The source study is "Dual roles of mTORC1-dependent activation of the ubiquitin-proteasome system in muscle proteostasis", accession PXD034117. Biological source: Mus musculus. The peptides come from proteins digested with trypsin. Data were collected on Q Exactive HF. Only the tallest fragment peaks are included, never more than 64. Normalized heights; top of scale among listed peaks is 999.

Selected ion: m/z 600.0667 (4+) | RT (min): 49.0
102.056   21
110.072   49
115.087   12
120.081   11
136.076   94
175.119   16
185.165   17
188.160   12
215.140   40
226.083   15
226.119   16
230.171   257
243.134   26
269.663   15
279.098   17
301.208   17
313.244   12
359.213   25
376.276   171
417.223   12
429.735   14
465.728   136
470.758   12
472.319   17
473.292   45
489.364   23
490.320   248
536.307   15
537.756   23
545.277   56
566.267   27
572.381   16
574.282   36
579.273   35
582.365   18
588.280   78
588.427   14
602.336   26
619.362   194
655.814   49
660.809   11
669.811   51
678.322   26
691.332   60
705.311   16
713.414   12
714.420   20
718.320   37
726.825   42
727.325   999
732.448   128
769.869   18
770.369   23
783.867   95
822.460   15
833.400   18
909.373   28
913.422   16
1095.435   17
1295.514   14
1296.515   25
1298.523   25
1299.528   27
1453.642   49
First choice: [TMT6plex]-EADRNDSGTYDLVLENK[TMT6plex] (confidence 99%)
Mods: a TMT 6/10/11-plex tag on the N-terminus and a TMT 6/10/11-plex tag on K17 | Molecular formula: C96[13C]8H167N25[15N]2O37 | Precursor mass error: +6.3 ppm | Share of listed intensity explained: 78% | Backbone bonds with an ion: 12 of 16 | Protein: Titin (Ttn, A2ASS6) | Organism: Mus musculus | Neutral mass: 2396.238 Da
What each peak is:
* 102.056 = immonium E
* 136.076 = immonium Y
* 215.140 = LE-CO internal
* 230.171 = intact tag
* 243.134 = LE internal
* 279.098 = YD internal
* 359.213 = b(1)
* 376.276 = y(1)
* 465.728 = b(6)^2
* 473.292 = y(2)-NH3
* 490.320 = y(2)
* 537.756 = b(8)^2
* 545.277 = b(3)
* 579.273 = b(9)-H2O^2
* 588.280 = b(9)^2
* 602.336 = y(3)-NH3
* 619.362 = y(3)
* 660.809 = b(10)-H2O^2
* 669.811 = b(10)^2
* 718.320 = b(11)-H2O^2
* 727.325 = b(11)^2
* 732.448 = y(4)
* 783.867 = b(12)^2
* 833.400 = b(13)^2
* 913.422 = b(6)-NH3
* 1453.642 = b(11)